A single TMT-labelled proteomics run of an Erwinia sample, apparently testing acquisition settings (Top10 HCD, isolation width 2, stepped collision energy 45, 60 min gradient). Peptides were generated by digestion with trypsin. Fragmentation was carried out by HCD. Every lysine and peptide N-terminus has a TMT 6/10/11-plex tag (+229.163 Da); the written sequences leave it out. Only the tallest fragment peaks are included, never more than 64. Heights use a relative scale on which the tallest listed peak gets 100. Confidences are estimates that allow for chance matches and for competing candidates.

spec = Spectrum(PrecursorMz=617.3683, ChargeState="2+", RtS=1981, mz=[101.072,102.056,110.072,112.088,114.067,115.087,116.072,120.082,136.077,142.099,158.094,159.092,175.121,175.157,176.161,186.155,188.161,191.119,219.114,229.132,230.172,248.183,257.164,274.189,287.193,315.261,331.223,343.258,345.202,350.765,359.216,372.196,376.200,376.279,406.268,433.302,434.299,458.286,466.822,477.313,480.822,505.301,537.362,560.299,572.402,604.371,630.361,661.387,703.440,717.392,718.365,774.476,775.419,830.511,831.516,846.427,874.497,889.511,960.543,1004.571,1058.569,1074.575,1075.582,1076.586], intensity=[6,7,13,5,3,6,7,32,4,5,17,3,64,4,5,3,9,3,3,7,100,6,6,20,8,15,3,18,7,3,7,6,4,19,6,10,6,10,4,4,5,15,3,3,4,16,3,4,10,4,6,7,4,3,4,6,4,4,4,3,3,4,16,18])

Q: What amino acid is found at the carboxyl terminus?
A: Arginine [R].

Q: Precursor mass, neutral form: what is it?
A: Neutral mass: 1232.722 Da; formula: (m/z − 1.00728) × 2.

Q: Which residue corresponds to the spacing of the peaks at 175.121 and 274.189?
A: They sit 99.068 apart, and that matches valine (V) (residue mass 99.068).

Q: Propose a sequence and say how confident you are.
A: GFAVVAGEVR
Confidence in the match: firm

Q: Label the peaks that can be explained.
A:
102.056 → Imm-E
112.088 → Imm-R-17
120.082 → Imm-F
158.094 → y1-17
175.121 → y1
230.172 → intact tag
257.164 → y2-17
274.189 → y2
287.193 → b1
406.268 → a2
505.301 → b3
604.371 → b4
630.361 → y6
703.440 → b5
774.476 → b6
960.543 → b8

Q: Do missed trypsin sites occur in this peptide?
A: No, none.